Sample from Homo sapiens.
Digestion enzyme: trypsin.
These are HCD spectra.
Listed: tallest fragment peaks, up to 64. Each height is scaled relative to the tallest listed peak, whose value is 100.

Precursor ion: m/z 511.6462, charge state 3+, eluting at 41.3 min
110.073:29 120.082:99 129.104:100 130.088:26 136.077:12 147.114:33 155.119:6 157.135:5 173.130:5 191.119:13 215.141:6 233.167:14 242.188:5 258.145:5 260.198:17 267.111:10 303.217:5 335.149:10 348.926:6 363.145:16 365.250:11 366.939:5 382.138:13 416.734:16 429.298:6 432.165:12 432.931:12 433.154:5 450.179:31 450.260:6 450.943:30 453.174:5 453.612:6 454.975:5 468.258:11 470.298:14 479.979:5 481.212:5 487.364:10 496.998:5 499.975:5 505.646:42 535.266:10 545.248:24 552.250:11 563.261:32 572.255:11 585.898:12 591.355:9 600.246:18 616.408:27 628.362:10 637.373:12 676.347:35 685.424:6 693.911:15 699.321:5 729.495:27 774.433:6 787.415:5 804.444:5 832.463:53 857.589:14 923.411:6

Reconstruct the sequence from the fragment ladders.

The precursor appears at m/z 511.6462 with charge 3+; its neutral mass is 1531.917 Da.

y ladder (C-terminus first), start = water + proton (19.018):
y1 147.114: +128.096 = K
y2 260.198: +113.084 = L/I
y4 487.364: +227.166 = tentatively K + V, order unknown
y5 616.408: +129.044 = E
y6 729.495: +113.087 = L/I
y7 857.589: +128.094 = K
Between the last y ion and the whole peptide (MH+): 675.34 = an open gap

b ions in order from the N-terminus, measured from a proton (1.007):
b 363.145: +362.138 = an open gap
b 450.179: +87.034 = S
b 563.261: +113.082 = L/I
b 676.347: +113.086 = L/I
b 804.444: +128.097 = K

The steps fix <362.138>SLLKLE<227.166>LK, where a mass stands for residues that they leave open. L stands for leucine or isoleucine, which have the same mass.

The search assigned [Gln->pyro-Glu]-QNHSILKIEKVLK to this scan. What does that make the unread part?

Gap 362.138 -> [Gln->pyro-Glu]-QNH (362.134)
Gap 227.166 -> KV (227.163)
Peptide mass: 1531.909 Da (calculated).

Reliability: 99%
Fragment matches: y1 = 147.114 | y2 = 260.198 | y4 = 487.364 | y5 = 616.408 | y6 = 729.495 | y6 2+ = 365.250 | y7 = 857.589 | y7 2+ = 429.298 | y10 2+ = 585.898 | b3 = 363.145 | b4 = 450.179 | b5 = 563.261 | b6 = 676.347 | b7 = 804.444 | b11 2+ = 637.373 | b12 2+ = 693.911 | y1-H2O = 129.104 | y1-NH3 = 130.088 | y2-H2O = 242.188 | b4-H2O = 432.165 | b4-NH3 = 433.154 | b5-H2O = 545.248 | b7-NH3 = 787.415 | b8-H2O 2+ = 450.260 | b11-H2O 2+ = 628.362 | a3 = 335.149 | a5 = 535.266 | precursor-H2O 3+ = 505.646 | int(EK) = 258.145 | int(IEKV) = 470.298 | Imm-H = 110.073